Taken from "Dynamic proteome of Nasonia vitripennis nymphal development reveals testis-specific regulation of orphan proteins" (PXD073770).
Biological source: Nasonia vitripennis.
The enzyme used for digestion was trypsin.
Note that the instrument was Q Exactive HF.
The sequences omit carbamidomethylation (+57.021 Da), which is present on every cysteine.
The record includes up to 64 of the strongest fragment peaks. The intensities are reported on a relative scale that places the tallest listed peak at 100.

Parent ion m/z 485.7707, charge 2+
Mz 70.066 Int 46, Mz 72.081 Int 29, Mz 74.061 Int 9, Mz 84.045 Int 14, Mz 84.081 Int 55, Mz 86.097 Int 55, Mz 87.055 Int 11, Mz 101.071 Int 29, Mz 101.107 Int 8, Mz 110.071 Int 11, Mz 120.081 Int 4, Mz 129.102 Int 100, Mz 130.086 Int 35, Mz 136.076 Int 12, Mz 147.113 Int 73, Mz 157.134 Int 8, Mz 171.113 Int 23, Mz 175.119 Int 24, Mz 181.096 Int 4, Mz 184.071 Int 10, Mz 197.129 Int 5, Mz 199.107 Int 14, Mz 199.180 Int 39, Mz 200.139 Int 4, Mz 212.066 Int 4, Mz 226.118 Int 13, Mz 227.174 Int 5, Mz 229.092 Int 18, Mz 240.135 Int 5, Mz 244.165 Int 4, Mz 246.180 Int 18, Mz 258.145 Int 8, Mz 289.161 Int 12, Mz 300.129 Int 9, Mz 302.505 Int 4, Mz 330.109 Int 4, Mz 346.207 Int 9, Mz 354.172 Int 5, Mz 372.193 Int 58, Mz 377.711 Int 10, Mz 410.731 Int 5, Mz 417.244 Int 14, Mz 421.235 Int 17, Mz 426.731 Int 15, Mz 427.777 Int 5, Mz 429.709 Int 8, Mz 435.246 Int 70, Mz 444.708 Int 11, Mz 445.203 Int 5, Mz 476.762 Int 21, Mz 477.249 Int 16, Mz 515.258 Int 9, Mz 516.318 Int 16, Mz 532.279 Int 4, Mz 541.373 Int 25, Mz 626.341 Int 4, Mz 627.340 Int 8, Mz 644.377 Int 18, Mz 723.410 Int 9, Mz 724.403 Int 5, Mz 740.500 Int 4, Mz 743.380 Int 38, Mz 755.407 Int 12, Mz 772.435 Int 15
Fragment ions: 129.10 = y1-18; 147.11 = y1; 435.25 = y8^2+; 84.08 = imm(K-17); 70.07 = imm(P); 130.09 = y1-17; 72.08 = imm(V); 101.07 = imm(Q); 171.11 = a2; 476.76 = p-18^2+; 644.38 = y6; 516.32 = y5; 477.25 = p-17^2+; 772.44 = y7; 426.73 = y8-17^2+; 417.24 = y4; 199.11 = b2; 84.05 = imm(Q-17); 755.41 = y7-17; 74.06 = a1; 346.21 = y3; 101.11 = imm(K); 258.15 = y2-17; 627.34 = y6-17; 181.10 = b2-18
Possible peptides:
- TPQQVAAQK: 99%
Modifications: none; Theoretical neutral mass: 969.5243 Da; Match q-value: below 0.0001; Observed mass: 969.527 Da; Order not shown by the fragments: A7-Q8
Likely interfering peptide: NNAKPVVVK/2 at m/z 484.80, with 229.09 = b2; 246.18 = y2; 300.13 = b3; 541.37 = y5; 723.41 = b7; 740.50 = y7